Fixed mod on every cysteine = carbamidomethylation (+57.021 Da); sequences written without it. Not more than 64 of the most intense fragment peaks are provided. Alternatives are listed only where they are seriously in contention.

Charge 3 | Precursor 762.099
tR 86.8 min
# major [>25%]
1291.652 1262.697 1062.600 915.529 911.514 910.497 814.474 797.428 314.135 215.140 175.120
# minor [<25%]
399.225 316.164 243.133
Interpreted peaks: 175.120 (y1); 814.474 (y7); 915.529 (y8); 1062.600 (y9); 797.428 (b7); 399.225 (y7-NH3(2+)); 215.140 (internal LT); 243.133 (internal EL)
Leading candidate: QRELQAAILAQFTPQTVLTR
Match confidence: 0.90
Other candidates: nothing close
Modified residues: none
Formula: C101H170N30O30
Theoretical neutral mass: 2283.2699 Da
Bond coverage: 5 of 19
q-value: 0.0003

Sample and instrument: The sample comes from Microbacterium sp. Sample details: strain: HG3. Protease for the digest: trypsin. Acquisition was done on Q Exactive HF.